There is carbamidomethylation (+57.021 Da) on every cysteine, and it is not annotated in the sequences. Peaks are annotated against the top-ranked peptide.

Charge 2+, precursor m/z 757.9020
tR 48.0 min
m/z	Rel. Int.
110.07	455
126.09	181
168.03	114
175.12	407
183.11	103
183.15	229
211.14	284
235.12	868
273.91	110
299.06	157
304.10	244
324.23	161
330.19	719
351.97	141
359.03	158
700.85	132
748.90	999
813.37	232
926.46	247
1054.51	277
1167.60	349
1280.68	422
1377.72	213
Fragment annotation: 175.12 is y1 +R; 813.37 is y7; 926.46 is y8 +L; 1054.51 is y9 +Q; 1167.60 is y10 +L; 1280.68 is y11 +L; 1377.72 is y12 +P; 235.12 is b2 +HP; 330.19 is b3-H2O; 748.90 is prec-H2O^2; 183.15 is internal PL-CO; 211.14 is internal PL; 324.23 is internal PLL; 110.07 is imm(H)
Putative peptide: HPLLQLSYTATDR (confident)
Mods: none
Theoretical neutral mass: 1513.7889 Da
Cleavages seen: 7 of 12
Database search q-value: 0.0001
Source protein: Fatty acid synthase (FASN, P49327)
Position in protein: 1263-1275
Organism: Homo sapiens
Measured neutral mass: 1513.789 Da
Cleavage: one end was not made by the enzyme
Stretches of unproven order: S7-D12

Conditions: The material is from Homo sapiens. Sample details: strain: SGBS; material: differentiating adipocytes (cells); treatment: adipogenic differentiation; extract: acetyl-lysine immunoaffinity enriched peptides. enzyme=trypsin. For these measurements the instrument was Q Exactive HF.